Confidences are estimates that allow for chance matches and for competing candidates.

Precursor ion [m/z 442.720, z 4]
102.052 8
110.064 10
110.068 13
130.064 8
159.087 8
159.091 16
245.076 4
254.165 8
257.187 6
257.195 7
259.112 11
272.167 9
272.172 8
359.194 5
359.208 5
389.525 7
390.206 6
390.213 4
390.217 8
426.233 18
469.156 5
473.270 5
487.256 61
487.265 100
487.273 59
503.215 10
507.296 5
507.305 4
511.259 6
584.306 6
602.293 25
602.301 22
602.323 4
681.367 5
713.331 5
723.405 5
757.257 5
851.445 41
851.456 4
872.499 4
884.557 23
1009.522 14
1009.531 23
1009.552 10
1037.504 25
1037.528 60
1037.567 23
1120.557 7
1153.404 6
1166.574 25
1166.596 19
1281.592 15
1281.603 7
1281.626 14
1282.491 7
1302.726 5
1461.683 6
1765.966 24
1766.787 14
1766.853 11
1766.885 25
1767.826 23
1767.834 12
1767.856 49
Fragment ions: a1 110.068; immonium W 159.091; b9 3+ 389.525; y3 390.213; b7 2+ 426.233; y4 487.265; y5 602.293; y6-H2O 713.331; b6 723.405; b7 851.445; a8 1009.531; b8 1037.528; b9 1166.574; b10 1281.592; p 1767.856
Peptide: HNTRITQWEDPRSQ - 90%
Modified residues: none
Theoretical neutral mass: 1766.8448 Da
Share of listed intensity explained: 41%
Bond coverage: 6 of 13
Protein: E3 ubiquitin-protein ligase Itchy homolog (ITCH, Q96J02)
Location: 459-472
Protein's organism: Homo sapiens
Neutral mass: 1766.851 Da

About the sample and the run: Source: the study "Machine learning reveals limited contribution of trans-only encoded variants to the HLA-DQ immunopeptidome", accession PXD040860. In terms of species, the sample is from Homo sapiens. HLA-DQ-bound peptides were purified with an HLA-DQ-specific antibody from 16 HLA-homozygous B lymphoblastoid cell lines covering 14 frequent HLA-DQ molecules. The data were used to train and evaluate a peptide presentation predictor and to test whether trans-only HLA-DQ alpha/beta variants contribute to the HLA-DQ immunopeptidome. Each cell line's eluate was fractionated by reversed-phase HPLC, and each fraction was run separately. The sample: run type: fraction series; strain: IHW09061; material: HLA-homozygous B lymphoblastoid cells; medium: RPMI with 15% fetal bovine serum and sodium pyruvate; extract: HLA-DQ-bound peptides (SPVL3 antibody affinity eluate); fraction: RP-HPLC fraction 18. Enzyme: none (no digestion step). Which instrument? TripleTOF 5600.